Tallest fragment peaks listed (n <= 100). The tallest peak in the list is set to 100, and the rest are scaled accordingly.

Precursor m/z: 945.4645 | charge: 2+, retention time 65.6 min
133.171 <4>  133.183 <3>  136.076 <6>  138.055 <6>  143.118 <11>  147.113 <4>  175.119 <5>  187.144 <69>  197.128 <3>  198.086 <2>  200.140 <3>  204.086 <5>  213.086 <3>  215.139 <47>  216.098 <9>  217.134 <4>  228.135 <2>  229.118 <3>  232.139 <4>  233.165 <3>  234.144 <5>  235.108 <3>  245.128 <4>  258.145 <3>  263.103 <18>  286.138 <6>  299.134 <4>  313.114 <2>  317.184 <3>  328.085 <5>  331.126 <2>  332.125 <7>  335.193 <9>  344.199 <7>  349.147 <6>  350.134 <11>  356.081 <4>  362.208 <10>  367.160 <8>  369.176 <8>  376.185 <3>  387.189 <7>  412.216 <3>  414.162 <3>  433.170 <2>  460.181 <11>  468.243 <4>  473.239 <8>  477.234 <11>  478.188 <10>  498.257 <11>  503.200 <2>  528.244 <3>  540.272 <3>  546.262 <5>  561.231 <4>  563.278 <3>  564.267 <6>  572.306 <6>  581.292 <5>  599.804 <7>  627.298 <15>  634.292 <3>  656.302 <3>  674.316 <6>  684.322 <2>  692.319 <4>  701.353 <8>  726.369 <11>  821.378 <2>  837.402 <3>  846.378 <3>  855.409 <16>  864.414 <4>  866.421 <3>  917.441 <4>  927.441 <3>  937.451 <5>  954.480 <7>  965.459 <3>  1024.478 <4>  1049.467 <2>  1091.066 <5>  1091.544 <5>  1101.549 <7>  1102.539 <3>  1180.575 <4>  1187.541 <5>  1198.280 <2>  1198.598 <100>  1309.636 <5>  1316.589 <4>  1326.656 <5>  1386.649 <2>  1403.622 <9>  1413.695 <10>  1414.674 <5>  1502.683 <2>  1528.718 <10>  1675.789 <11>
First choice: TIFDSQPFVEVEYTSK (secure, 99%)
Precursor error: +2.6 ppm
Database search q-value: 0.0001
Protein match: Fatty acid synthase (PSYICH_LOCUS3221, A0A9P0G9W7)
Protein positions: 1162-1177
Organism: Psylliodes chrysocephalus
Residues the ladder does not order: T1-I2
Fragment annotation:
136.08 → imm. Y
147.11 → y1
187.14 → a2
197.13 → b2-18
198.09 → int SQ-18
215.14 → b2
216.10 → int SQ
217.13 → int PF-28
229.12 → int VE
234.14 → y2
235.11 → int FD-28
245.13 → int PF
263.10 → int FD
313.11 → int DSQ-18
317.18 → y3-18
331.13 → int DSQ
332.13 → int FDS-18
335.19 → y3
344.20 → b3-18
350.13 → int FDS
362.21 → b3
376.19 → int IFD
473.24 → int PFVE
477.23 → b4
498.26 → y4
546.26 → b5-18
564.27 → b5
572.31 → int PFVEV
599.80 → y10(2+)
627.30 → y5
674.32 → b6-18
692.32 → b6
701.35 → int PFVEVE
726.37 → y6
837.40 → y7-18
855.41 → y7
937.45 → y8-17
954.48 → y8
1101.55 → y9
1198.60 → y10
1309.64 → y11-17
1326.66 → y11
1413.70 → y12
1528.72 → y13
1675.79 → y14

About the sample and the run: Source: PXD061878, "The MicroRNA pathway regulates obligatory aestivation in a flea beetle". The sample was obtained from Psylliodes chrysocephalus. The sample: material: whole body, adult females (pool of 4). Enzymatic digestion was performed using trypsin. Instrument = Q Exactive; fragmentation = HCD.